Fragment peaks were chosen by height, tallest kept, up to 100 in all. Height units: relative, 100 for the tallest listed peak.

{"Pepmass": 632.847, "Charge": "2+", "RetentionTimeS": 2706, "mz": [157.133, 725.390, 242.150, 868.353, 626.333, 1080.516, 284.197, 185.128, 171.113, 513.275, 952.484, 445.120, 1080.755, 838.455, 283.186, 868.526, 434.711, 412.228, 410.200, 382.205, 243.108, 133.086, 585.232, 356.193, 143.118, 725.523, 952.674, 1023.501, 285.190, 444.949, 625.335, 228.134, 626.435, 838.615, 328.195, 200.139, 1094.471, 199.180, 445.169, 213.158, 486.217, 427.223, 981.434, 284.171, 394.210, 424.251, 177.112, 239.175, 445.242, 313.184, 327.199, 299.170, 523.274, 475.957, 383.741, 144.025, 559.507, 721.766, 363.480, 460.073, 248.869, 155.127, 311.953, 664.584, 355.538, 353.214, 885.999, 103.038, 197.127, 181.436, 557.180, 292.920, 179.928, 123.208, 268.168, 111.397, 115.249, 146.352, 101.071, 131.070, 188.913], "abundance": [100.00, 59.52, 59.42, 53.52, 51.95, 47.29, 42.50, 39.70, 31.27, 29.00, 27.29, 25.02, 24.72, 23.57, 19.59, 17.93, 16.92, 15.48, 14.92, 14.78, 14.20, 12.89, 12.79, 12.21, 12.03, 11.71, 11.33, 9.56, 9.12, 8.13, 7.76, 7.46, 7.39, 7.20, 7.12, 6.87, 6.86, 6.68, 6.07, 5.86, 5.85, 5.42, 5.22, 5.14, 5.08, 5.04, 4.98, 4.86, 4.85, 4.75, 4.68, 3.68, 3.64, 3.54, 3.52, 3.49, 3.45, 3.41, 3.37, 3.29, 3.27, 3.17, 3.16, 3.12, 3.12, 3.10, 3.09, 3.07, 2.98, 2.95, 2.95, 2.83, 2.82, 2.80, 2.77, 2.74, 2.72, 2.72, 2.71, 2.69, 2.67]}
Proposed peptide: AVLLPGDLSDEK(+8)
Assignment confidence: favoured
Close rivals: none close
Precursor neutral mass: 1263.679 Da
Peak identities:
143.118,a2
155.127,y1
171.113,b2
284.171,y2
284.197,b3
434.711,y8²⁺

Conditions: Sample species: Escherichia coli. Enzyme used for proteolysis: trypsin. The mass spectrometer used was LTQ Orbitrap Elite, with HCD as the fragmentation method.